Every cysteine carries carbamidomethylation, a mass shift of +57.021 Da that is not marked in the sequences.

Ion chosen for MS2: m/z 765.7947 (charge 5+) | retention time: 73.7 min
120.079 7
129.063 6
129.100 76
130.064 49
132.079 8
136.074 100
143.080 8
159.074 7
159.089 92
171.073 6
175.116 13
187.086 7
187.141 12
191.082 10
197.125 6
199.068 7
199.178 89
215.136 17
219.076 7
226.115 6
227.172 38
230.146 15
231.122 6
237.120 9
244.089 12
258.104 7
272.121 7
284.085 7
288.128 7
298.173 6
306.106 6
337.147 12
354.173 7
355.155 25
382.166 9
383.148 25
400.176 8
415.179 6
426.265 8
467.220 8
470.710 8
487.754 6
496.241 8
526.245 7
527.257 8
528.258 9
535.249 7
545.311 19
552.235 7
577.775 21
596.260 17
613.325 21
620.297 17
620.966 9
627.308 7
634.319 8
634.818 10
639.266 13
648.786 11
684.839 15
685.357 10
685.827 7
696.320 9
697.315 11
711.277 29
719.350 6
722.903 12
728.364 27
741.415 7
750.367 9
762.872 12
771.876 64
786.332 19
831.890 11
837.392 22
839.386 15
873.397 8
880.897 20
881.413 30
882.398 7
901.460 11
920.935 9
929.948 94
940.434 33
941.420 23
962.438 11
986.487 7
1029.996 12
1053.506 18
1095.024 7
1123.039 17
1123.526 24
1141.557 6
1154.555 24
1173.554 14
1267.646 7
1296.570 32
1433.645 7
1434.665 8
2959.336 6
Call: LLEGDPLKVDQSALTGESLPVTKHPGQEVFSGSTCK
Reliability: 90%
Other contenders: -
Mods: only the fixed ones; Share of listed intensity explained: 31%; Backbone bonds with an ion: 13 of 35; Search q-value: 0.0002; Neutral mass: 3823.937 Da
Fragment assignments: immonium F (120.079); y1-18 (129.100); a2 (199.178); b2 (227.172); internal SLP (298.173); internal LEGD (415.179); internal PVTK (426.265); b5 (528.258); y5 (552.235); y17^3 (620.297); y6 (639.266); y12^2 (648.786); y7 (786.332); y15^2 (831.890); y16^2 (881.413); y17-18^2 (920.935); y17^2 (929.948); y18^2 (986.487); y19^2 (1029.996); y21^2 (1123.039); y22^2 (1173.554); y12 (1296.570)

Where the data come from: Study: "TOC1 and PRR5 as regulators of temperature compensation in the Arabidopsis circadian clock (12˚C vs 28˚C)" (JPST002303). Species of origin: Arabidopsis thaliana. The study asks how the Arabidopsis circadian clock keeps a period near 24 h across ambient temperatures, focusing on the clock proteins TOC1 and PRR5 and their temperature-dependent degradation by the E3 ligase LKP2. These proteomics runs compare plants at 12 °C and 28 °C. Proteolysis was carried out with trypsin. Instrument: Orbitrap Exploris 480 (fragmentation by HCD).